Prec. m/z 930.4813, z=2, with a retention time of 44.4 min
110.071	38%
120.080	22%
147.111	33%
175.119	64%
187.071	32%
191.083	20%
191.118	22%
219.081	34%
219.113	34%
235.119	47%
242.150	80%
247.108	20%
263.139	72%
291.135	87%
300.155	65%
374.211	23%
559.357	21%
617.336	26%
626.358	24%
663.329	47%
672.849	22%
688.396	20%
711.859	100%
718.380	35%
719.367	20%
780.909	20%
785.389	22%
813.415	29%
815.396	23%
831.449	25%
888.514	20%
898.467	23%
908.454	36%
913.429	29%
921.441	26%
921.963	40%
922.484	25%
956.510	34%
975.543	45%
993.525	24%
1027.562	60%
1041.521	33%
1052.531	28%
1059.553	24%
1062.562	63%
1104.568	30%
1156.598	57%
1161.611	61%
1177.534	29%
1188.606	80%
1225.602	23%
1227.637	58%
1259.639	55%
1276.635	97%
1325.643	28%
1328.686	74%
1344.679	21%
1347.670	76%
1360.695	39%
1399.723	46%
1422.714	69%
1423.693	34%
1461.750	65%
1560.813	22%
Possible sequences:
  EGIVTTAEQEVKEDIAK | 0.99
Modified residues: none
Chemical formula: C79H134N20O31
Intensity explained: 18%
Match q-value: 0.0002
Taxon: Bos taurus
Matched peaks: y1 at 147.111, b2 at 187.071, b3 at 300.155, y14^2 at 780.909, precursor-17^2 at 921.963, y9 at 1059.553, y10 at 1188.606, y11 at 1259.639, y12 at 1360.695, y13 at 1461.750, y14 at 1560.813

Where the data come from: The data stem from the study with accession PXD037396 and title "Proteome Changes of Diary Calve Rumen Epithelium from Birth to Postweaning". Species of origin: Bos taurus. The study follows how the rumen epithelium of dairy calves changes in protein make-up from birth to after weaning. Male Holstein calves were sampled at day 0, 30, 60 and 90 of age, five per age. Their rumen epithelium was profiled by label-free shotgun proteomics. Conditions of this sample: strain: Holstein; material: rumen epithelium. Protein digestion was performed with trypsin. Tandem mass spectra were obtained on Q Exactive HF by means of HCD fragmentation.